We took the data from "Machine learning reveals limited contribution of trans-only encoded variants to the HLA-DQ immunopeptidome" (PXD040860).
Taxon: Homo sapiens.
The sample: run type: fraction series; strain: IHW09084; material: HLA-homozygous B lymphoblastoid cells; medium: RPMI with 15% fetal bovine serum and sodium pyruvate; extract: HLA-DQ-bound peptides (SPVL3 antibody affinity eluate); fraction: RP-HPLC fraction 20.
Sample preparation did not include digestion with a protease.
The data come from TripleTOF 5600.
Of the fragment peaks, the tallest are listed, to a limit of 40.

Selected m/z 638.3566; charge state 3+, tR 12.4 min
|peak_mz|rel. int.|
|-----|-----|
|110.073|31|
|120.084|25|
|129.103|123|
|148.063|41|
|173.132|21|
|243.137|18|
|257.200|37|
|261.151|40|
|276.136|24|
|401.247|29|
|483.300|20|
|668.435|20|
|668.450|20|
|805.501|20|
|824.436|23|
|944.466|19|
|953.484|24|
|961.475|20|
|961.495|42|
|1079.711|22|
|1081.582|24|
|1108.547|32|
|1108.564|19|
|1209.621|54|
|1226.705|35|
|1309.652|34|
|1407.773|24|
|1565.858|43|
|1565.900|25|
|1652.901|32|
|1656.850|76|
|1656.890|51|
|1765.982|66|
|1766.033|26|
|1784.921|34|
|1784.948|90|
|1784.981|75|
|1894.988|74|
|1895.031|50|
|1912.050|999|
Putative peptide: KKAVIQHFQEKVESLE
Match probability: 99%
Modified residues: none; Molecular formula: C86H141N23O26; Calculated monoisotopic mass: 1912.0418 Da; Error: +3.2 ppm; Matched intensity: 26%; Species: Homo sapiens; Neutral mass: 1912.048 Da; Order not fixed by the main ion series: A3-Q6, Q9-E13
Peak labels: 129.10: b2²⁺, 1784.95: y15, 1656.85: y14, 1765.98: b15, 148.06: y1, 257.20: b2, 1108.55: y9, 1652.90: b14, 110.07: immonium H, 1565.90: b13, 805.50: b7, 668.45: b6, 961.48: y8, 944.47: y8-NH3, 243.14: y2-H2O